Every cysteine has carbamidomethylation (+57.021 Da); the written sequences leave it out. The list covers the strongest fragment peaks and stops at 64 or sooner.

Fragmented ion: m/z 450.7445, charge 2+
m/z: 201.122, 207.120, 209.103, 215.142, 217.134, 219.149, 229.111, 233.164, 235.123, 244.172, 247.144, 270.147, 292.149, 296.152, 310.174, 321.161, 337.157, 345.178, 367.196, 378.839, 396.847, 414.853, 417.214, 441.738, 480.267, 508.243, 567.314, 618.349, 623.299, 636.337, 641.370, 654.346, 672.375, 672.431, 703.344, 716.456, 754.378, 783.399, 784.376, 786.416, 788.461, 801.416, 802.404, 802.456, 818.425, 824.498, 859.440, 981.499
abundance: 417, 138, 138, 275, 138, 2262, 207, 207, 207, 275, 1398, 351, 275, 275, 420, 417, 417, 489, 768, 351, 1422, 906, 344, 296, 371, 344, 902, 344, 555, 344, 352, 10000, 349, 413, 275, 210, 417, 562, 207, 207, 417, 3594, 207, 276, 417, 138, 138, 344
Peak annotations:
- y2 +YK, 310.17
- y3 +G, 367.20
- y5 +SL, 567.31
- y6 +S, 654.35
- y7 +F, 801.42
- b2 +VF, 247.14
- b7, 754.38
- y6-18, 636.34
- y7-18, 783.40
- a2, 219.15
- precursor-18(2+), 441.74
- internal SL, 201.12
- internal SSLG, 345.18
Shortlist:
  VFSSLGYK [99%]
Modifications: none; Chemical formula: C43H65N9O12; Calculated mass: 899.4753 Da; Error: -0.9 ppm; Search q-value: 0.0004; Residues whose order the peaks leave open: S4-L5

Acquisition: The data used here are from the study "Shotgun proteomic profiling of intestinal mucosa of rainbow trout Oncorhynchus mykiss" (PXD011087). The sample analysed here came from Oncorhynchus mykiss. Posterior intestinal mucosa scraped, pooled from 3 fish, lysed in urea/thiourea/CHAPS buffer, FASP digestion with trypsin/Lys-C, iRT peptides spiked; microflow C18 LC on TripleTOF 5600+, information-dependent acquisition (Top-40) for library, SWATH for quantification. Conditions of this sample: material: posterior intestinal mucosa; treatment: Yersinia ruckeri biotype 2 (A7959-11) bath exposure; time: 3 days post exposure; extract: FASP tryptic digest. Enzymatic digestion was performed using trypsin. The instrument used was TripleTOF 5600.